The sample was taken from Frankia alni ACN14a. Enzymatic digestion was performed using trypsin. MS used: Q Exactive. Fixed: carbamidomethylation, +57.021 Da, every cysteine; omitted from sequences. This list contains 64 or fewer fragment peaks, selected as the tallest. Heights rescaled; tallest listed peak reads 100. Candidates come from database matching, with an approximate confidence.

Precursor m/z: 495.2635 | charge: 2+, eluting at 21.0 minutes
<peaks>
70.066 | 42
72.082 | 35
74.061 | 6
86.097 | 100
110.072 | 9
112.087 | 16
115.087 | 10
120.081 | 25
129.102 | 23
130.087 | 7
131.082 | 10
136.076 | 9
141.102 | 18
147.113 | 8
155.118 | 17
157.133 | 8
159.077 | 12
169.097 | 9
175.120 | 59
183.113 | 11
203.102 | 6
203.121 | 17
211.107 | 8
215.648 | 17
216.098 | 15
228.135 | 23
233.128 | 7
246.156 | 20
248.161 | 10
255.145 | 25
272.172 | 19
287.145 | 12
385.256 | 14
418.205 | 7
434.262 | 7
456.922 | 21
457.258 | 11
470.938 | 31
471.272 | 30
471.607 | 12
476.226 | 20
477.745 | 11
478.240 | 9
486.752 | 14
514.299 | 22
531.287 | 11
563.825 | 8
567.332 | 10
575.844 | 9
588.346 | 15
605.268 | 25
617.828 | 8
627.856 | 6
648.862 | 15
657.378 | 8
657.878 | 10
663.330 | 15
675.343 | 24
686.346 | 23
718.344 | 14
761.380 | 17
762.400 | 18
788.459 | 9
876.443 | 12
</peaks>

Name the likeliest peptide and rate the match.
1. FRGDEIPR, probability 0.99

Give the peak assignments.
y1 at 175.12; y2 at 272.17; y3 at 385.26; y4 at 514.30; y6 at 686.35; b4 at 476.23; b5 at 605.27; y2-NH3 at 255.15; precursor-NH3++ at 486.75; imm P at 70.07; imm L/I at 86.10; imm R-NH3 at 112.09; imm F at 120.08
Another precursor seems to contribute: SAGVSGLGEGR, charge 2, m/z 495.25; its peaks: b2 at 159.08; b3 at 216.10; y4 at 418.21; y5 at 531.29; y7 at 675.34